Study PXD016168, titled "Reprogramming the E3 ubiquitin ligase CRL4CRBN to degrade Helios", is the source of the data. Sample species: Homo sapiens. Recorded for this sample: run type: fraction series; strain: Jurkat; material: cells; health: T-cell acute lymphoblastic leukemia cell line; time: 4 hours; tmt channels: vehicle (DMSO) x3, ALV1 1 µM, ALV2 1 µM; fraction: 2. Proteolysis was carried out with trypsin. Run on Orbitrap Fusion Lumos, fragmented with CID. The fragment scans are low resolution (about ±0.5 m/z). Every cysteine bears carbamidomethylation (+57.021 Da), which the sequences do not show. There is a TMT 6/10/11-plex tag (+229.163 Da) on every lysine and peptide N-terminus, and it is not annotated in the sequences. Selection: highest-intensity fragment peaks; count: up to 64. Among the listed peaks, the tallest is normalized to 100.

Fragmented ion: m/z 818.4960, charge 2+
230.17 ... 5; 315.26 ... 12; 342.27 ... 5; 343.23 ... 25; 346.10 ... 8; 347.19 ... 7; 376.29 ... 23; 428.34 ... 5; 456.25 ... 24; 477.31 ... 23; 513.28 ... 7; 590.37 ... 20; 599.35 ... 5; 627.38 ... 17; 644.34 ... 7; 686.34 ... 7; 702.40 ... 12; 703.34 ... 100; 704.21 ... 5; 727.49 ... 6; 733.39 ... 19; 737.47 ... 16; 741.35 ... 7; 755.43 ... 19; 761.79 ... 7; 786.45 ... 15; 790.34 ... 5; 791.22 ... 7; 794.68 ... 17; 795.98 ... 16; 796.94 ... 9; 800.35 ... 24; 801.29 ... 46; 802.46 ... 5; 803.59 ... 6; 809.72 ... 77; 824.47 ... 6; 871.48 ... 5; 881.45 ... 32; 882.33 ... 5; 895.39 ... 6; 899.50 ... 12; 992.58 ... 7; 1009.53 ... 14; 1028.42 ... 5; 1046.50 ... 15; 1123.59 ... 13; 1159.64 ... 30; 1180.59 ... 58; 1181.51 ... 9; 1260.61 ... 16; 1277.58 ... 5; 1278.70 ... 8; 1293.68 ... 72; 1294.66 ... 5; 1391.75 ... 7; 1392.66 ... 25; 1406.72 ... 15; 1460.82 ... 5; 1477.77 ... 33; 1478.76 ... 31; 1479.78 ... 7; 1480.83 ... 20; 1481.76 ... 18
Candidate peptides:
#1 ILGNQGSFLTK, 99%
Modified residues: only the fixed ones; Theoretical neutral mass: 1634.9761 Da; Matched intensity: 53%; Cleavages seen: 10 of 10; Measured neutral mass: 1634.977 Da
Fragment assignments:
809.72,prec-H2O++
1293.68,y10+
1180.59,y9+
881.45,y6+
1159.64,b9+
343.23,b1+
456.25,b2+
376.29,y1+
477.31,y2+
590.37,y3+
755.43,b5+
627.38,b4+
1260.61,b10+
737.47,y4+
1046.50,b8+
1009.53,y7+
1123.59,y8+
315.26,a1+
899.50,b7+
1181.51,y9+ M+1
992.58,y7-NH3+
513.28,b3+
824.47,y5+
727.49,a5+
1294.66,y10+ M+1
882.33,y6+ M+1
1028.42,b8-H2O+
428.34,a2+
871.48,a7+
599.35,a4+